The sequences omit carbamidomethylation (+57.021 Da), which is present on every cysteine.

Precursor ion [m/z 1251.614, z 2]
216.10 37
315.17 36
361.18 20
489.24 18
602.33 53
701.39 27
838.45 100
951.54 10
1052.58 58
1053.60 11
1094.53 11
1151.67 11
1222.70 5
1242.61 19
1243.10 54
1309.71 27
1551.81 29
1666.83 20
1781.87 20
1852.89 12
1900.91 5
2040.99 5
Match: SQVFSTADDNQSAVTIHVLQGER (confident)
Formula: C105H168N32O39 | Share of listed intensity explained: 98% | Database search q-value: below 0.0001 | Protein: Chaperone protein DnaK (dnaK, Q88DU2) | Residues: 423-445 | Precursor neutral mass: 2501.213 Da
Labelled peaks: y3 +GER 361.18; y4 +Q 489.24; y5 +L 602.33; y6 +V 701.39; y7 +H 838.45; y8 +I 951.54; y9 +T 1052.58; y10 +V 1151.67; y11 +A 1222.70; y12 +S 1309.71; y14 +NQ 1551.81; y15 +D 1666.83; y16 +D 1781.87; y17 +A 1852.89; y19 +ST 2040.99; y20^2+ +F 1094.53; b2 +SQ 216.10; b3 +V 315.17; b18 1900.91; parent-H2O^2+ 1242.61; parent-NH3^2+ 1243.10

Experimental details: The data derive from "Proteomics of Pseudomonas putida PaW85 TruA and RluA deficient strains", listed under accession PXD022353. Organism(s): Pseudomonas putida KT2440. Recorded for this sample: strain: PaW85 (KT2440 isogenic); material: whole cells; genotype: wild type; medium: M9 glucose + casamino acids; time: mid-log phase. Digestion was done with trypsin. Instrument used: LTQ Orbitrap XL.